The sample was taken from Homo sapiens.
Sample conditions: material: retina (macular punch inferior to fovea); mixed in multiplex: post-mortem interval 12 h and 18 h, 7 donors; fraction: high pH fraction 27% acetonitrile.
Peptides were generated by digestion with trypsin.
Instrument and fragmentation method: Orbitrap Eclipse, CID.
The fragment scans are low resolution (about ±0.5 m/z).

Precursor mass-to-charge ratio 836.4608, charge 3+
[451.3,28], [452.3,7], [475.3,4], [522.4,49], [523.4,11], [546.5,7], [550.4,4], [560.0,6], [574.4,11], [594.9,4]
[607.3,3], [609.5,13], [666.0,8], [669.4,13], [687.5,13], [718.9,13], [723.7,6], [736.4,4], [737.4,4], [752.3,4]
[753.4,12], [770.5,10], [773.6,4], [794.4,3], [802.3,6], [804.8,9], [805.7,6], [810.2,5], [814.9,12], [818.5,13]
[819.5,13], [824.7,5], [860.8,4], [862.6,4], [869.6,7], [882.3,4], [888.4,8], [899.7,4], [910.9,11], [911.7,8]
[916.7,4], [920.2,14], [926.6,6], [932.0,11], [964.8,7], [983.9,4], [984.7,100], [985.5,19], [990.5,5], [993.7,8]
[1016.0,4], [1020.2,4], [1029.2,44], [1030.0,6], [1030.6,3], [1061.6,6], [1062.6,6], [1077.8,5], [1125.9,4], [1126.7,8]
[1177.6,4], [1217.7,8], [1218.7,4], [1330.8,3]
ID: [TMTpro]-QQTSLQAGVLDYETFAK[TMTpro]
ID confidence: high, 99%
Modified residues: a TMTpro tag on the N-terminus and a TMTpro tag on K17; Chemical formula: C100[13C]14H181N23[15N]4O35; Monoisotopic mass: 2506.3564 Da; Error: +1.6 ppm; Matched intensity: 60%; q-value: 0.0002; From protein: Nesprin-1 (SYNE1, Q8NF91); Taxon: Homo sapiens
Peak assignments:
m/z 451.3: y1
m/z 452.3: y1 M+1
m/z 522.4: y2
m/z 523.4: y2 M+1
m/z 560.0: b8++
m/z 609.5: b9++
m/z 666.0: b10++
m/z 669.4: y3
m/z 753.4: y4-NH3
m/z 770.5: y4
m/z 804.8: b12++
m/z 814.9: y12-NH3++ or y12-H2O++
m/z 862.6: b5
m/z 869.6: b13++
m/z 910.9: b14-H2O++
m/z 920.2: b14++
m/z 984.7: b15-H2O++
m/z 990.5: b6
m/z 1029.2: b16++
m/z 1061.6: b7
m/z 1177.6: y7
m/z 1217.7: b9
m/z 1218.7: b9 M+1
m/z 1330.8: b10